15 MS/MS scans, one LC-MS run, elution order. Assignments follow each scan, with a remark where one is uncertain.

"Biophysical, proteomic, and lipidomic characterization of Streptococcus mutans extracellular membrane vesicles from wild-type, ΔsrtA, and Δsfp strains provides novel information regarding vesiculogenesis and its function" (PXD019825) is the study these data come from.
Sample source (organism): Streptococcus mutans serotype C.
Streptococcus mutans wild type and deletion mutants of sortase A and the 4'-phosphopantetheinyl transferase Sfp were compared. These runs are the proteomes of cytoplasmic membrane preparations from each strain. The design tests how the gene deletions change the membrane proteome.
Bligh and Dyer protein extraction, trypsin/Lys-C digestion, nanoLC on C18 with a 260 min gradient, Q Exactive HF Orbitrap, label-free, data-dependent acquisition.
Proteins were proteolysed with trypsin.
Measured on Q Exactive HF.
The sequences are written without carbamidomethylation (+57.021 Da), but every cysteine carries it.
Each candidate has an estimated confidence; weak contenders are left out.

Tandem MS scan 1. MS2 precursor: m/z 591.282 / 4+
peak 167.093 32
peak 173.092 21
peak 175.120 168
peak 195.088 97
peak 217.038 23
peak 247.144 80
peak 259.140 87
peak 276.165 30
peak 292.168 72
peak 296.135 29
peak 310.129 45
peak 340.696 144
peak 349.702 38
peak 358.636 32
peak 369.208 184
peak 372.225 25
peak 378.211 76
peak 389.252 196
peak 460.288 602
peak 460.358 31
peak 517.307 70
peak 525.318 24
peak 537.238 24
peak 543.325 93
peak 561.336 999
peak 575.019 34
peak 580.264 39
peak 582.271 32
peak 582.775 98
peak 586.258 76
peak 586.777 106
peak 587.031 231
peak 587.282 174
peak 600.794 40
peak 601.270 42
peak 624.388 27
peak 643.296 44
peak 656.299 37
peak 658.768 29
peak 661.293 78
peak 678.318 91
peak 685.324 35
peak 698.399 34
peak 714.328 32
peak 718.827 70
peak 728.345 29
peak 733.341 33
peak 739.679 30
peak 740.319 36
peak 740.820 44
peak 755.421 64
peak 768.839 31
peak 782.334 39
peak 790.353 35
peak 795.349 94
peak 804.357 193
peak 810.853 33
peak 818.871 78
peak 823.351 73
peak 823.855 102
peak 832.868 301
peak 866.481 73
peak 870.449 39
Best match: no reliable match

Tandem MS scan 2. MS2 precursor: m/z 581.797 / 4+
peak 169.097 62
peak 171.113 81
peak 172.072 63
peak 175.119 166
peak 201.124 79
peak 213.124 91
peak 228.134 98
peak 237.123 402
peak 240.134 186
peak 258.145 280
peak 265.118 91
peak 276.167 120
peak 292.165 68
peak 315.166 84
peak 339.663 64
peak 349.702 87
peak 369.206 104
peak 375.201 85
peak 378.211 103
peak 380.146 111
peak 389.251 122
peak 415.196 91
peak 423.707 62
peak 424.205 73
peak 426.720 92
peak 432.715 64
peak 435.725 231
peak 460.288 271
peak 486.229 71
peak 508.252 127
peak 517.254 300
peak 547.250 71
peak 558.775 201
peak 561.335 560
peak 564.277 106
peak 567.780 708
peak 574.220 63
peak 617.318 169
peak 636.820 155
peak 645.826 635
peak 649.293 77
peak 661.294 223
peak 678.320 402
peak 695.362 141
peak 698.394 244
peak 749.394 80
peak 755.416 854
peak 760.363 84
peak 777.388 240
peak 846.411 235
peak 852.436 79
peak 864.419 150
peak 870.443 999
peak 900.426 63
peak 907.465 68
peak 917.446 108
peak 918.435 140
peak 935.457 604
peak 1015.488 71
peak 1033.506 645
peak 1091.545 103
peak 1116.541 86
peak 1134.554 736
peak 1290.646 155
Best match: no reliable match

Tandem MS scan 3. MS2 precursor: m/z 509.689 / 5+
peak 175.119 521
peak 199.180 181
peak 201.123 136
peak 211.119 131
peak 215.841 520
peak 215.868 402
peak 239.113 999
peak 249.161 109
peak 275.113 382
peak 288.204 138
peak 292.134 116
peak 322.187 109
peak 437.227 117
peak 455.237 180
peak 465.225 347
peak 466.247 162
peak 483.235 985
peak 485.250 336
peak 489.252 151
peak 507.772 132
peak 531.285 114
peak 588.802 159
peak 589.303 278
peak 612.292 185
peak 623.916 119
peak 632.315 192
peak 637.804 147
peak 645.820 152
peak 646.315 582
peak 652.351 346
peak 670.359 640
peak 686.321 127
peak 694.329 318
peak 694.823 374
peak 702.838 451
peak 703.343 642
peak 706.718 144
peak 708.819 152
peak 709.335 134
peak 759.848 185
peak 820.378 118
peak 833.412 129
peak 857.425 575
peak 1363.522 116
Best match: LSLLYALTRPLEKDASNKNEIR (85%)
Peaks accounted for: 175.12: y1, 201.12: b2, 288.20: y2, 466.25: y8^2+, 531.29: y4, 652.35: y17^3+, 706.72: y18^3+
Probable second peptide in the scan: HTPFFNNYRPQFYFR, charge 4, m/z 509.25; its peaks: 239.11: b2, 322.19: y2, 483.24: b4, 485.25: y3, 632.32: y4, 857.43: y6

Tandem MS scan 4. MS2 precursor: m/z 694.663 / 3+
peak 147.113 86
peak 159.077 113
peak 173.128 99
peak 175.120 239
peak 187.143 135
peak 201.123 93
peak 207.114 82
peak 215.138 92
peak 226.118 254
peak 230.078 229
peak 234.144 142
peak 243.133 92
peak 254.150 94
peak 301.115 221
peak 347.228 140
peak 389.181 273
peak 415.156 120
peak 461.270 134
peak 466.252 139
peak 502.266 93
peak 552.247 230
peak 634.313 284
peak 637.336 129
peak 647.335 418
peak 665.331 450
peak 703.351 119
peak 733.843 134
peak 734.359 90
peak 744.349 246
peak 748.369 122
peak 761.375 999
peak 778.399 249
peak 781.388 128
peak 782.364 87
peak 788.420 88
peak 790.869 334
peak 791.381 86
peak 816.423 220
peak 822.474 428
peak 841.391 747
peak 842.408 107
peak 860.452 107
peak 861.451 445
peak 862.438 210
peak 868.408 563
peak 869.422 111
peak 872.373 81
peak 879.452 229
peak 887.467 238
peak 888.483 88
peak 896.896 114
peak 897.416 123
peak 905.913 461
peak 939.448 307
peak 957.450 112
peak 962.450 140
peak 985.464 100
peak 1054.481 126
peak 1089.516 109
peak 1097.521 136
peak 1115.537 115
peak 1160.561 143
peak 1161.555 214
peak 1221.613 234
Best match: no confident match
Several fragments fit a peptide of similar m/z: LPQYYLTLNDVNGENISK, charge 3, m/z 694.36; its peaks: 147.11: y1, 234.14: y2, 347.23: y3, 461.27: y4, 502.27: b4, 647.34: y6, 665.33: b5, 761.38: y7, 860.45: y8, 1089.52: y10, 1221.61: b10

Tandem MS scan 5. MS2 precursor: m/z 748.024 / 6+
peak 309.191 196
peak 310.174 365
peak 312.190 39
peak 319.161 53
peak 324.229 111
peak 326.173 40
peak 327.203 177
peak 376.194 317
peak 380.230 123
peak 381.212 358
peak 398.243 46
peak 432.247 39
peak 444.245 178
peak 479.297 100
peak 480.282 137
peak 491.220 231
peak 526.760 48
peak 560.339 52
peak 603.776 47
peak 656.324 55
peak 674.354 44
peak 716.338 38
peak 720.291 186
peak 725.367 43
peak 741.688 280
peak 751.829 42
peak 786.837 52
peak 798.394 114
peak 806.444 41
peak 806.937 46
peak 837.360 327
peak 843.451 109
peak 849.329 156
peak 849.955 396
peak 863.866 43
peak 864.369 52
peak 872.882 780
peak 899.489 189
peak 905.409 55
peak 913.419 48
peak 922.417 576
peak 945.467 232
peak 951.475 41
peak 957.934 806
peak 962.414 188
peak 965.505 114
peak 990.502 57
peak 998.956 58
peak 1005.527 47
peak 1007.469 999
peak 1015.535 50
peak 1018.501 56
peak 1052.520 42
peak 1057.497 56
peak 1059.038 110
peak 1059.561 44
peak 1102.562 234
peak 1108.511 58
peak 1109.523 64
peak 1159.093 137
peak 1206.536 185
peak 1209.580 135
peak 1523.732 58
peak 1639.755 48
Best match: no reliable match

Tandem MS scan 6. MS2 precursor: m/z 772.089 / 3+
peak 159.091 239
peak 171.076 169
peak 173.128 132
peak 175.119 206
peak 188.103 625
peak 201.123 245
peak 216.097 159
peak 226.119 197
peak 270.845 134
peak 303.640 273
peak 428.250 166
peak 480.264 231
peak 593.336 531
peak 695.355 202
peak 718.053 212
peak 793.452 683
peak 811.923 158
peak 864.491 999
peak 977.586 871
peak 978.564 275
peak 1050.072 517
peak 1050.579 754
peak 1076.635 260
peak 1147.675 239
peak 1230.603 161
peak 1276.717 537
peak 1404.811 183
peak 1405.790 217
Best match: unassigned

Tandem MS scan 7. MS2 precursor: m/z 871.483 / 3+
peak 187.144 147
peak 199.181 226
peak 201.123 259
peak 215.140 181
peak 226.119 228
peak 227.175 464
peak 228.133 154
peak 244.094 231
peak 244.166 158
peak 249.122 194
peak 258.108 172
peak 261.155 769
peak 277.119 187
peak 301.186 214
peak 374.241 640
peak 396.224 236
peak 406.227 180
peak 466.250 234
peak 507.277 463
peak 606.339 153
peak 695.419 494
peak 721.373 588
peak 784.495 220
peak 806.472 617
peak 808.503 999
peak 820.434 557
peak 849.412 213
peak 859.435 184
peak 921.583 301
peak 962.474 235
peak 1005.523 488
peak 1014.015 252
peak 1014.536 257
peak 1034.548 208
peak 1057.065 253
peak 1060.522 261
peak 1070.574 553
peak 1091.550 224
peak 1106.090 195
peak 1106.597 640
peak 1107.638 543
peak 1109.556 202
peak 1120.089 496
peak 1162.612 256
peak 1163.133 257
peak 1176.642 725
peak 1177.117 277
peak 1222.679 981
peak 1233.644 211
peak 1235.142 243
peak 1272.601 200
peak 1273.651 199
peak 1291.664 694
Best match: unidentified

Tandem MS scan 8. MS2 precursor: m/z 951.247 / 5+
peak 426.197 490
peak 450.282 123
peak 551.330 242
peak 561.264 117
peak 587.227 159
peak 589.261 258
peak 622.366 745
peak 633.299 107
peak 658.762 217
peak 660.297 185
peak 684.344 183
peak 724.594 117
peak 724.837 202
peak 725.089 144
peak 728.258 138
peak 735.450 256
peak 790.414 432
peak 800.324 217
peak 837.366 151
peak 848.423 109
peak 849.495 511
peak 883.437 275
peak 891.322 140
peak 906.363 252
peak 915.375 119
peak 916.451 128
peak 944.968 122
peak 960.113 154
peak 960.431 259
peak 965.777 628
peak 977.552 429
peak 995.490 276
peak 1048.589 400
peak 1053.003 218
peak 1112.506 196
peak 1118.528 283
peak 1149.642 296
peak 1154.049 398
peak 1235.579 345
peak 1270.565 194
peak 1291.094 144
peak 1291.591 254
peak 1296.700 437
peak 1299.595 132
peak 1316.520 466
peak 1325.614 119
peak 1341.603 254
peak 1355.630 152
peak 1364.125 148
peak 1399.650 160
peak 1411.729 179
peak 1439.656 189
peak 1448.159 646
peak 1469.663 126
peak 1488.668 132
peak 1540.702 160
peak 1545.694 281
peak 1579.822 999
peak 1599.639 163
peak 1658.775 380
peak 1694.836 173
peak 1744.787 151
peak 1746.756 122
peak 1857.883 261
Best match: unidentified

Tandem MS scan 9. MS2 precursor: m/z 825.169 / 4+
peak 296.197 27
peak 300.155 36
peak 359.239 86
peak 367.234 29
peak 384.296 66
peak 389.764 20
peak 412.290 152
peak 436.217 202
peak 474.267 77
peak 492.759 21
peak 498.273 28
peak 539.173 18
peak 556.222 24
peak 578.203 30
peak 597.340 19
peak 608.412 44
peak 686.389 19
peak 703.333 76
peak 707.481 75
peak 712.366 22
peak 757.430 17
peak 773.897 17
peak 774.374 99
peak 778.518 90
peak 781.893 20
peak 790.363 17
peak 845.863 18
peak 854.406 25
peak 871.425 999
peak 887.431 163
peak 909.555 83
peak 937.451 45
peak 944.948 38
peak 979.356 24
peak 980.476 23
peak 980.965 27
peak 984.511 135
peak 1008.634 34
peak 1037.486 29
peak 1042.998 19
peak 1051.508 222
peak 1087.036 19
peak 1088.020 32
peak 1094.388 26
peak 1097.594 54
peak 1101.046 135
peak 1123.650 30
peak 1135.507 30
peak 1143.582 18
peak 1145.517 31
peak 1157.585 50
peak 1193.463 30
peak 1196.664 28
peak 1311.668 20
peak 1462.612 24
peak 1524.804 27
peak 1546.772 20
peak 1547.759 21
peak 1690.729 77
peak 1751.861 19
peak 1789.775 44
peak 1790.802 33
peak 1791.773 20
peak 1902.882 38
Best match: no reliable match

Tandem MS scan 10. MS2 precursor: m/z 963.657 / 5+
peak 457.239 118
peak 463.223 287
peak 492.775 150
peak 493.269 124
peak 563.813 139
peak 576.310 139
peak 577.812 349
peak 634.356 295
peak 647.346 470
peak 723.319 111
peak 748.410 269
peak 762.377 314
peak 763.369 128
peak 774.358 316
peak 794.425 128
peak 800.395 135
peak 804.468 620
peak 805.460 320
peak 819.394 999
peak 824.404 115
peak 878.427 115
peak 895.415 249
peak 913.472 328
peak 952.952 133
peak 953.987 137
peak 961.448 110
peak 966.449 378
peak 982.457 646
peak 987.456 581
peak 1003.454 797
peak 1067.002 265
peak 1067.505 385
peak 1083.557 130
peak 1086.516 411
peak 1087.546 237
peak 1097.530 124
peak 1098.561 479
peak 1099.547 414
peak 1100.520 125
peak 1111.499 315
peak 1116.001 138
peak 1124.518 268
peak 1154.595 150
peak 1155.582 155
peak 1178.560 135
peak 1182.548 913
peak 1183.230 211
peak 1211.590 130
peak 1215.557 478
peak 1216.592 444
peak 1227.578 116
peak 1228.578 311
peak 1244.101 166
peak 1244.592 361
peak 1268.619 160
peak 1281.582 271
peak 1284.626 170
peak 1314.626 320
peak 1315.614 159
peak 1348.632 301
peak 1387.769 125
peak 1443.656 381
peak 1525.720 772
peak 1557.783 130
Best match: none found

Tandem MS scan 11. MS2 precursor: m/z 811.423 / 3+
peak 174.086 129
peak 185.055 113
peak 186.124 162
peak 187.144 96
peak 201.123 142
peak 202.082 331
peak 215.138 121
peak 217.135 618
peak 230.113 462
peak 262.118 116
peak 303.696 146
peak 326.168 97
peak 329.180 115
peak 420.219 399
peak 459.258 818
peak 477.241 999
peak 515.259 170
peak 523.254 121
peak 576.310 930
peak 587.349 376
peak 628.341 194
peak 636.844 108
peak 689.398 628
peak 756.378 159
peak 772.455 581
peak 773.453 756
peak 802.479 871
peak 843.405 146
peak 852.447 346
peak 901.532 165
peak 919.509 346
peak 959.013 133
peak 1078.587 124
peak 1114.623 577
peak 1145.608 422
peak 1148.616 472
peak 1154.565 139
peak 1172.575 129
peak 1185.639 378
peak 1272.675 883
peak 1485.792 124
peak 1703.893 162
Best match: no reliable match

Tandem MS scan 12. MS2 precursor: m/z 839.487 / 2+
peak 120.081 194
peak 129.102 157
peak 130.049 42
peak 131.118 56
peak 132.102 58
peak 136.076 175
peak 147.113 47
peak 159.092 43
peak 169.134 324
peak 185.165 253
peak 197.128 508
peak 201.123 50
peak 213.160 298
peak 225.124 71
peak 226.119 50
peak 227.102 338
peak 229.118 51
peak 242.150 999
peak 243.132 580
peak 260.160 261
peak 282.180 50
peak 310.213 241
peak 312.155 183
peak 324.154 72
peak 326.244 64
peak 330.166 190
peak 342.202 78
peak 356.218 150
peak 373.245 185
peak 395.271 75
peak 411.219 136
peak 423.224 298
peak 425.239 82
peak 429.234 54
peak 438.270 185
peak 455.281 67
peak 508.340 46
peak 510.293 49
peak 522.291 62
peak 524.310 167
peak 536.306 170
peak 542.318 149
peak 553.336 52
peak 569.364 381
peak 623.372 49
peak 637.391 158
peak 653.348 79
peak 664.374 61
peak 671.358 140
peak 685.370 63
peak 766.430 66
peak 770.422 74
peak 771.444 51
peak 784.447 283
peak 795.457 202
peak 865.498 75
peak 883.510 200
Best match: unknown

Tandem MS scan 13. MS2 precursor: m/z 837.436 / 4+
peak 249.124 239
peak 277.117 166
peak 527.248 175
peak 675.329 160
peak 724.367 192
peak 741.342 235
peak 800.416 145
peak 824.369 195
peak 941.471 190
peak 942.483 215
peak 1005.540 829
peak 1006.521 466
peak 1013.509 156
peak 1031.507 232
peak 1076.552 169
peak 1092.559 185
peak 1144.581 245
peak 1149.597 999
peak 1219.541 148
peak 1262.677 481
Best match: unknown

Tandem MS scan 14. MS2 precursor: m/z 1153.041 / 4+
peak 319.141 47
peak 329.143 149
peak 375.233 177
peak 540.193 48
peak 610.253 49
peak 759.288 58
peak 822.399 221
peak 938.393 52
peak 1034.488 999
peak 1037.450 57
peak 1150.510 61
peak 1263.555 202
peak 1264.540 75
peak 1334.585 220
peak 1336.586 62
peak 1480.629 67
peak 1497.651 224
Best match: unknown

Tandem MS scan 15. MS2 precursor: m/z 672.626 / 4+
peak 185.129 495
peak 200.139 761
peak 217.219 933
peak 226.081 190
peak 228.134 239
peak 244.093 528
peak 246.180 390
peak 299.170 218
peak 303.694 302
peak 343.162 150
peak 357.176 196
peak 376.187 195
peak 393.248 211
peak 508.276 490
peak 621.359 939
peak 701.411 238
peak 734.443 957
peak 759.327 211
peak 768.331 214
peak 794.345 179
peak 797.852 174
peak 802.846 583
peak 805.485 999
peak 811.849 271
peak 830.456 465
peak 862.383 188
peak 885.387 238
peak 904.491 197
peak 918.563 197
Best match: no confident match